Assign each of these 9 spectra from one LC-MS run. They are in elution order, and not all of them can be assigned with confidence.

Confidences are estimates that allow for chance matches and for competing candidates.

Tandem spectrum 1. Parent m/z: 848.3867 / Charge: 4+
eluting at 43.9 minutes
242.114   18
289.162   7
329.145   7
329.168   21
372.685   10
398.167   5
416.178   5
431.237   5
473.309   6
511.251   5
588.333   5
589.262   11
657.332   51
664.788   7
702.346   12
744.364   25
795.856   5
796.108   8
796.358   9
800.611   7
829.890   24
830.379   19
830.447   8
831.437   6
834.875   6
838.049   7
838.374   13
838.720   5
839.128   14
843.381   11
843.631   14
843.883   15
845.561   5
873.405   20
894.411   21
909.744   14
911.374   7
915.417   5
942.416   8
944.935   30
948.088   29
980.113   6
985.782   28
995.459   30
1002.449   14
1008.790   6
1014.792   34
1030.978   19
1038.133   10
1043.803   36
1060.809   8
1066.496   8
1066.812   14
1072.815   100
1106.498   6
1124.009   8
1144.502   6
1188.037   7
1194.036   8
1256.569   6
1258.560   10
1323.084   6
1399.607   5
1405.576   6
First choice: ATSSSLDSQHQDAATTEGGRAESVEESPEQQR as its M+2 isotope
Confidence in the match: secure, 99%
Also possible: none in contention
PTMs: none | Chemical formula: C133H214N44O60 | Cleavages seen: 22 of 31
Interpreted peaks: 242.11: b3-H2O, 329.15: b4-H2O, 329.17: y5^2+, 372.69: y6^2+, 416.18: b5-H2O, 431.24: y3, 657.33: y5, 664.79: b13^2+, 744.36: y6, 796.36: b24^3+, 829.89: y15^2+, 838.05: y23^3+, 843.38: p-H2O^4+, 843.63: p-NH3^4+, 843.88: p-NH3^4+ isotope, 873.41: y7, 894.41: y16^2+, 909.74: y25^3+, 944.94: y17^2+, 948.09: y26^3+, 985.78: y27^3+, 995.46: y18^2+, 1002.45: y8, 1014.79: y28^3+, 1030.98: y19^2+, 1043.80: y29^3+, 1066.50: y20^2+, 1072.82: y30^3+, 1106.50: y31^3+, 1124.01: y21^2+, 1144.50: b23^2+, 1188.04: y22^2+, 1194.04: b24^2+, 1256.57: y23^2+, 1258.56: b25^2+, 1323.08: b26^2+, 1399.61: b14

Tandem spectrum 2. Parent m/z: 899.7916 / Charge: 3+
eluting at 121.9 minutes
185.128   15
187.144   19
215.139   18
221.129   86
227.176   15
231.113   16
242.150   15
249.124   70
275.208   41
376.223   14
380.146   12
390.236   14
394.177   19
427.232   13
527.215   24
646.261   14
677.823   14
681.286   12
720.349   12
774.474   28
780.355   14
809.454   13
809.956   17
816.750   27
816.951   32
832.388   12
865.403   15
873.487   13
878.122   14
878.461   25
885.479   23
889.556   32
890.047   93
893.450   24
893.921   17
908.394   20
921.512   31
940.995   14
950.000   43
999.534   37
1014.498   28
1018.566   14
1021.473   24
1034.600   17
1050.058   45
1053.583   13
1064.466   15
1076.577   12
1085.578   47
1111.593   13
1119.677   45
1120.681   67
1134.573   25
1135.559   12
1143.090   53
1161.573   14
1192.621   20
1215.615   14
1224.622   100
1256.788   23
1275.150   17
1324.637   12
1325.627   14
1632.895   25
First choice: FTYDATVEHPSELTALM(ox)SALIDKK as its M+1 isotope
Confidence in the match: secure, 99%
Also possible: none in contention
PTMs: oxidation on M17 | Chemical formula: C120H190N28O40S | Cleavages seen: 14 of 23
Interpreted peaks: 185.13: int AL, 187.14: int LT-CO, 215.14: int LT, 221.13: a2, 227.18: int LI, 231.11: b2-H2O, 249.12: b2, 275.21: y2, 380.15: int TYD, 390.24: y3, 394.18: b3-H2O, 527.22: b4, 681.29: b6-H2O, 774.47: y7, 780.36: b7-H2O, 816.75: y22^3+, 816.95: y15^2+, 878.12: p-CH4SO^3+, 878.46: p-CH4SO^3+ isotope, 885.48: y16^2+, 893.45: p-H2O^3+, 921.51: y8, 941.00: y17-H2O^2+, 950.00: y17^2+, 999.53: y18^2+, 1034.60: y9, 1050.06: y19^2+, 1053.58: y20-CH4SO^2+, 1064.47: b9, 1076.58: y20-H2O^2+, 1085.58: y20^2+, 1134.57: y21-NH3^2+, 1143.09: y21^2+, 1192.62: y22-CH4SO^2+, 1215.62: y22-H2O^2+, 1224.62: y22^2+, 1275.15: y23^2+, 1632.90: y15

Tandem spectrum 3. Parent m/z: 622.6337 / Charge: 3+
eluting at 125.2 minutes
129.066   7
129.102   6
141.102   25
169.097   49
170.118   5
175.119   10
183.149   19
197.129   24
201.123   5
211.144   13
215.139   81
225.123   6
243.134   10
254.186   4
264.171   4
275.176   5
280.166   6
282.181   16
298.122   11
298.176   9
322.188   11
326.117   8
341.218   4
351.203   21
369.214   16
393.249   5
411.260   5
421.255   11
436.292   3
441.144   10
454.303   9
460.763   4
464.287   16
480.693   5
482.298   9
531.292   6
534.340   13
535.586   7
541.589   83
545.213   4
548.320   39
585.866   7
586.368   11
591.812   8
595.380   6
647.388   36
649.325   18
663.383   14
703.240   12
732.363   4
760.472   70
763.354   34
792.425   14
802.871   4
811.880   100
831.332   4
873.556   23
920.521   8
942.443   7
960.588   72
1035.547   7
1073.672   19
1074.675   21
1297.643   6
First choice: EIPC(nem)DFDKEELVFR as its M+1 isotope
Confidence in the match: secure, 99%
Also possible: none in contention
PTMs: N-ethylmaleimide on C4 | Chemical formula: C84H125N19O27S | Cleavages seen: 12 of 13
Interpreted peaks: 175.12: y1, 215.14: a2, 225.12: b2-H2O, 243.13: b2, 322.19: y2, 421.26: y3, 441.14: int PC(nem)D, 460.76: y7^2+, 534.34: y4, 541.59: y12^3+, 591.81: y9^2+, 649.33: y10^2+, 663.38: y5, 703.24: int PC(nem)DFD, 763.35: y11^2+, 792.43: y6, 802.87: y12-H2O^2+, 811.88: y12^2+, 831.33: int PC(nem)DFDK, 920.52: y7, 1035.55: y8, 1297.64: y10

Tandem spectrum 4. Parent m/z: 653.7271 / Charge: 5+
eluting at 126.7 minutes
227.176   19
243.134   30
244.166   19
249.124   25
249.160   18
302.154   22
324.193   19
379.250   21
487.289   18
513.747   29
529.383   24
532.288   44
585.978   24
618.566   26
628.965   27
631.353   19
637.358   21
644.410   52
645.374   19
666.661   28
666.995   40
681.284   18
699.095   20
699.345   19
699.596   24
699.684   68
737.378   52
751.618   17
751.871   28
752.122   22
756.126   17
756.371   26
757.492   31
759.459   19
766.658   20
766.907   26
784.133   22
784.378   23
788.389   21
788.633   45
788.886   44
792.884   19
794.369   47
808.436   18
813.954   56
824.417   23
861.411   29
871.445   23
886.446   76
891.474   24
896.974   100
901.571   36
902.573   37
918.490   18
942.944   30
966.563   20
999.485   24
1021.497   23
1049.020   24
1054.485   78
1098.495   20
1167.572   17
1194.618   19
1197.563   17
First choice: LEEVHADPYIVIYHDAM(ox)YDSEIDLIKR as its M+1 isotope
Confidence in the match: probable, 90%
Also possible: none in contention
PTMs: oxidation on M17 | Chemical formula: C147H223N35O47S | Cleavages seen: 12 of 26
Interpreted peaks: 243.13: b2, 379.25: y6^2+, 487.29: y8^2+, 529.38: y4, 628.97: y15^3+, 644.41: y5, 666.66: y16^3+, 667.00: y16^3+ isotope, 699.68: y17^3+, 737.38: y18^3+, 757.49: y6, 784.38: y13-NH3^2+, 792.88: y13^2+, 794.37: b7, 861.41: y14^2+, 942.94: y15^2+, 999.49: y16^2+, 1049.02: y17^2+, 1054.49: b9, 1167.57: b10

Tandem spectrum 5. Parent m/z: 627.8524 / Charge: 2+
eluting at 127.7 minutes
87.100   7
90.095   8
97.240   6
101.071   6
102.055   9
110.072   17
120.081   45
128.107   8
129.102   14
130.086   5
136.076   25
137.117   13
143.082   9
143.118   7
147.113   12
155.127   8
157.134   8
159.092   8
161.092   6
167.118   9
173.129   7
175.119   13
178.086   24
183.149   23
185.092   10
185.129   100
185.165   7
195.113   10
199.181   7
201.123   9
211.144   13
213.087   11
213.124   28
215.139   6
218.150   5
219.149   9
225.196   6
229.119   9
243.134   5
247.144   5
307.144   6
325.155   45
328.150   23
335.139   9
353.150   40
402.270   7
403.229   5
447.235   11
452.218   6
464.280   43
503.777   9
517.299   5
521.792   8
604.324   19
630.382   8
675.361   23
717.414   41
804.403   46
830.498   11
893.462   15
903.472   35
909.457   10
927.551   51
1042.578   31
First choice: (ac)-GIDPISLDALAK
Confidence in the match: favoured, 65%
Also possible: none in contention
Interpreted peaks: 129.10: y1-H2O, 130.09: y1-NH3, 147.11: y1, 185.13: a2, 195.11: b2-H2O, 201.12: y2-NH3, 213.12: b2, 218.15: y2, 328.15: b3, 402.27: y4, 464.28: y9^2+, 517.30: y5, 521.79: y10^2+, 630.38: y6, 717.41: y7, 830.50: y8, 927.55: y9, 1042.58: y10

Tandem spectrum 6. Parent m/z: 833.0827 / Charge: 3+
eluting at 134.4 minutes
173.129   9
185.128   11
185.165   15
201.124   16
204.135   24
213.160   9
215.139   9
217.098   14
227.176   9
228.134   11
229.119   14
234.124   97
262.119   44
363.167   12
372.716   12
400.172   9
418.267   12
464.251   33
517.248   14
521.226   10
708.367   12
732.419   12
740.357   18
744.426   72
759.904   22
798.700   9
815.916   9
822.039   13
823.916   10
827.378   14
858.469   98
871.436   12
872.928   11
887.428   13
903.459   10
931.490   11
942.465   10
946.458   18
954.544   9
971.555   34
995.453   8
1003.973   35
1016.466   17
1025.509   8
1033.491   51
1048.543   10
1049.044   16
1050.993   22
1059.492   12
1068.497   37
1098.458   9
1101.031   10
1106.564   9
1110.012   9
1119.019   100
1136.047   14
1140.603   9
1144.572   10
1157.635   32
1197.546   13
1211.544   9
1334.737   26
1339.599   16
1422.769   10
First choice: IDYETSSSASGLQWLNPTQTLGK as its M+1 isotope
Confidence in the match: probable, 90%
Also possible: none in contention
PTMs: none | Chemical formula: C109H170N28O39 | Cleavages seen: 10 of 22
Interpreted peaks: 201.12: a2, 204.14: y2, 229.12: b2, 372.72: y7^2+, 418.27: y4, 521.23: b4, 744.43: y7, 858.47: y8, 971.56: y9, 1098.46: b11, 1140.60: y10-NH3, 1157.64: y10, 1211.54: b12, 1339.60: b13

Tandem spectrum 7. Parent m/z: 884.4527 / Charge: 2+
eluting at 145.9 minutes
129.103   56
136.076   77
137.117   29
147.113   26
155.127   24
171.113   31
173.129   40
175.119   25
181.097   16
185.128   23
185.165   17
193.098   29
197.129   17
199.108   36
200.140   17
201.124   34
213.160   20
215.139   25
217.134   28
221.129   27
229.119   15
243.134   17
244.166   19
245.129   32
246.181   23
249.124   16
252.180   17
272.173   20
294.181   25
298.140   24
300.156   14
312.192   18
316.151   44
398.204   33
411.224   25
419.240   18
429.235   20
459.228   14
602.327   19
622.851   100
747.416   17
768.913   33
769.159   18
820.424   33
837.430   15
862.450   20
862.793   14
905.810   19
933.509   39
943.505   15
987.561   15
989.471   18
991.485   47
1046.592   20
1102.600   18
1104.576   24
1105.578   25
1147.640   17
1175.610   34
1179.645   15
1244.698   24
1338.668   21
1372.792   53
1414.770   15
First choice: DVTLYAIDEGTVAFPR as its M+1 isotope
Confidence in the match: secure, 99%
Also possible: none in contention
PTMs: none | Chemical formula: C80H123N19O26 | Cleavages seen: 9 of 15
Interpreted peaks: 136.08: Y immonium, 175.12: y1, 272.17: y2, 298.14: b3-H2O, 300.16: int AID, 316.15: b3, 411.22: b4-H2O, 419.24: y3, 429.24: b4, 747.42: y7, 991.49: y9, 1104.58: y10, 1105.58: y10 isotope, 1175.61: y11, 1338.67: y12

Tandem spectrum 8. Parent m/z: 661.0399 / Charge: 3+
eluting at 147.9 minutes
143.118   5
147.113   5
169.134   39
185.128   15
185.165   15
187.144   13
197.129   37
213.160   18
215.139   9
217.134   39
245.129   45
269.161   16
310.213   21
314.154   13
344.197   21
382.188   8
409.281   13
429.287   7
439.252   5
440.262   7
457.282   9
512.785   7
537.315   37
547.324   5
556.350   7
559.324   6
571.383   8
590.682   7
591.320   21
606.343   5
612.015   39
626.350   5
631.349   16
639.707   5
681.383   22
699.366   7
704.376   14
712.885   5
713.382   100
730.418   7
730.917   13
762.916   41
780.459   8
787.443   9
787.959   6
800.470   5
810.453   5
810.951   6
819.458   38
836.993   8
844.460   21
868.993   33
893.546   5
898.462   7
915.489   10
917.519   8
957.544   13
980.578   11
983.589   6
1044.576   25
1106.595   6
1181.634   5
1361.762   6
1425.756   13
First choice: FPVIVPFHSLNVSM(ox)LVR(+10)
Confidence in the match: secure, 99%
Also possible: none in contention
PTMs: oxidation on M14 and a heavy SILAC label on R17 | Chemical formula: C87[13C]6H147N19[15N]4O22S | Cleavages seen: 12 of 16
Interpreted peaks: 169.13: int PV-CO, 185.13: y1, 185.17: int VI-CO, 197.13: int PV, 213.16: int VI, 217.13: a2, 245.13: b2, 310.21: int PVI, 344.20: b3, 382.19: int PFH, 409.28: int PVIV, 429.29: a4, 457.28: b4, 512.79: b9^2+, 556.35: b5, 559.32: y10-CH4SO^2+, 591.32: y10^2+, 612.02: y16^3+, 626.35: b11^2+, 631.35: y5, 639.71: p-CH4SO^3+, 681.38: y12-CH4SO^2+, 704.38: y12-H2O^2+, 713.38: y12^2+, 730.42: y6, 730.92: y13-CH4SO^2+, 762.92: y13^2+, 780.46: y7-CH4SO, 800.47: b7, 810.45: y14-H2O^2+, 810.95: y14-NH3^2+, 819.46: y14^2+, 836.99: y15-CH4SO^2+, 844.46: y7, 868.99: y15^2+, 893.55: y8-CH4SO, 917.52: y16^2+, 957.54: y8, 980.58: y9-CH4SO, 1044.58: y9, 1181.63: y10, 1361.76: y12-CH4SO, 1425.76: y12

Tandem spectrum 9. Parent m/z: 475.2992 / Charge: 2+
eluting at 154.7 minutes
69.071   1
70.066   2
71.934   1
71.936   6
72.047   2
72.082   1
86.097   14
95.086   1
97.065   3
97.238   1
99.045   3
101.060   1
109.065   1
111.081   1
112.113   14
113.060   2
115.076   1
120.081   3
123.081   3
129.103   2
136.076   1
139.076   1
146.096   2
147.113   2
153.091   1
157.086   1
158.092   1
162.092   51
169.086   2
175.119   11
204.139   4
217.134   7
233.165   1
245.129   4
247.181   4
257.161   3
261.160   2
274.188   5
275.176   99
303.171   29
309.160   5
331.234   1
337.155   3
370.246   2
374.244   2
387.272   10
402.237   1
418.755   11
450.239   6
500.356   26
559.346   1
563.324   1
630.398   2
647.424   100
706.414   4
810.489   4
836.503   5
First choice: (+26)-IYFLLVR
Confidence in the match: uncertain, 60%
Also possible: none in contention
Interpreted peaks: 72.08: V immonium, 86.10: L/I immonium, 112.11: a1, 120.08: F immonium, 136.08: Y immonium, 158.09: y1-NH3, 175.12: y1, 233.17: int FL-CO, 257.16: y2-NH3, 261.16: int FL, 274.19: y2, 275.18: a2, 303.17: b2, 370.25: y3-NH3, 374.24: int FLL, 387.27: y3, 450.24: b3, 500.36: y4, 563.32: b4, 630.40: y5-NH3, 647.42: y5, 810.49: y6

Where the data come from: Sample origin: Drosophila melanogaster. Sample details: strain: S2R+; material: cells; silac mix: Hakai knockdown (heavy) vs lacZ control knockdown (light), forward. Digested with trypsin. How were the spectra acquired? On Q Exactive Plus, using HCD.